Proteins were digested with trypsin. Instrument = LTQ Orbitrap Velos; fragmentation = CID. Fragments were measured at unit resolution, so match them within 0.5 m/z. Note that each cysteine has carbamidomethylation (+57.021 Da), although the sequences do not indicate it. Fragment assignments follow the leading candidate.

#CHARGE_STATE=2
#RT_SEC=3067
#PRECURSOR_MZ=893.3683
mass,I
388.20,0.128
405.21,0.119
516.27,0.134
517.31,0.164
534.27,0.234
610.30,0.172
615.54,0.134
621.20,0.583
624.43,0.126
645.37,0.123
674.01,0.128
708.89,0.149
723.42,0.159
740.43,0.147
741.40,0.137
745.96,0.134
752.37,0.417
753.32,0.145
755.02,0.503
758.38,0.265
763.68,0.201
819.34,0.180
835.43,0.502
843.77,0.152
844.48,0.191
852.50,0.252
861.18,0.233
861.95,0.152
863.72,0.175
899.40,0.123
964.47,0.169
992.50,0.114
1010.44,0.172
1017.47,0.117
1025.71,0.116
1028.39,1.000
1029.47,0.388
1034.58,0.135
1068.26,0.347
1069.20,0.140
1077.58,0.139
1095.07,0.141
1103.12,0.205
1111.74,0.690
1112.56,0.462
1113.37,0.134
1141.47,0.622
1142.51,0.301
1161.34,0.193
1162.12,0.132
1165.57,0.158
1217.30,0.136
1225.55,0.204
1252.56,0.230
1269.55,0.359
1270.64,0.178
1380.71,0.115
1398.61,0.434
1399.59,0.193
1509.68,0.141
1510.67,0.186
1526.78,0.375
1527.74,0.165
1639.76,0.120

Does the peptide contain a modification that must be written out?
Yes. Mods: oxidation on M8.

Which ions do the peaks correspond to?
y_3 +EEK 405.21 | y_4 +E 534.27 | y_5 +S 621.20 | y_6 +M 752.37 | y_7 +M(ox) 899.40 | y_8 +E 1028.39 | y_9 +L 1141.47 | y_10 +Q 1269.55 | y_11 +E 1398.61 | y_12 +Q 1526.78 | b_3 +MQQ 388.20 | b_4 +E 517.31 | b_5 +Q 645.37 | b_6 +L 758.38 | b_8 +EM(ox) 1034.58 | b_9 +M 1165.57 | b_10 +S 1252.56 | b_12 +EE 1510.67 | b_13 +E 1639.76 | y_4-18 516.27 | y_8-18 1010.44 | y_12-17 1509.68 | y_12-18^2 755.02 | b_6-18 740.43 | b_8-17 1017.47 | y_6 iso1 753.32 | y_8 iso1 1029.47 | y_9 iso1 1142.51 | y_10 iso1 1270.64 | y_11 iso1 1399.59 | y_12 iso1 1527.74

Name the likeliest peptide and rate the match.
MQQEQLEM(ox)MSEEEK
Assignment confidence: 0.99

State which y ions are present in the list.
y3, y4, y5, y6, y7, y8, y9, y10, y11 and y12.

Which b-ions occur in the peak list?
b3, b4, b5, b6, b8, b9, b10, b12 and b13.

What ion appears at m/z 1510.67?
m/z: 1510.67 | Ion: b_12 | Description: the first 12 residues (MQQEQLEMMSEE), charge 1+

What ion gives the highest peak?
m/z 1028.39 is labelled y_8, which refers to the last 8 residues (EMMSEEEK), charge 1+.